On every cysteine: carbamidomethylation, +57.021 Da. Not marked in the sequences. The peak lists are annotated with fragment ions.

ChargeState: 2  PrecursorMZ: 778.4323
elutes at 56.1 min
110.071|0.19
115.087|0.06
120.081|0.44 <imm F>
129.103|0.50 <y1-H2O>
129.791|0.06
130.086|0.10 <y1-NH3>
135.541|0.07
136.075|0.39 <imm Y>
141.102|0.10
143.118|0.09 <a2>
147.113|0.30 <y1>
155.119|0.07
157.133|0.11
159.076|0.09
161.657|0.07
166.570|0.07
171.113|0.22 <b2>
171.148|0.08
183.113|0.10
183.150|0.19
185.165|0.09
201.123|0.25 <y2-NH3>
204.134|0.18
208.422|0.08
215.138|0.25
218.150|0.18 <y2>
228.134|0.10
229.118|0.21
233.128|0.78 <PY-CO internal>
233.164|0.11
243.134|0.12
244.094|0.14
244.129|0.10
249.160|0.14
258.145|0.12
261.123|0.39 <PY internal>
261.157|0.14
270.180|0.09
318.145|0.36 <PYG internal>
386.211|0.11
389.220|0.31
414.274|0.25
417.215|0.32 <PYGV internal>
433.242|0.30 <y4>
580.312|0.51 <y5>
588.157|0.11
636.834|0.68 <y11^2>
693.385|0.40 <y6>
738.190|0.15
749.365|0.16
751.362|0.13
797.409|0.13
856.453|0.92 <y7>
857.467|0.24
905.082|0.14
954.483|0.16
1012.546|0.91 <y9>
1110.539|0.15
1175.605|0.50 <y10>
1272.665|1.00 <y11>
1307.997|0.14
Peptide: LGIPYGVYIFSQAK [0.99]
Modifications: none
Calculated monoisotopic mass: 1554.8446 Da
Error: +3.5 ppm
Explained intensity: 64%
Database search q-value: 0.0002
Protein's organism: Anaerostipes caccae
Precursor neutral mass: 1554.850 Da
Order not shown by the fragments: L1-G2, G6-V7, S11-Q12

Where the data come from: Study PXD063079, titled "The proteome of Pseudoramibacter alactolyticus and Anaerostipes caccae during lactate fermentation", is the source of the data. The study's record names Anaerostipes caccae and Pseudoramibacter alactolyticus. Conditions of this sample: material: cells; time: mid-exponential phase. Proteins were cut into peptides with trypsin. Instrument: Q Exactive; fragmentation: HCD.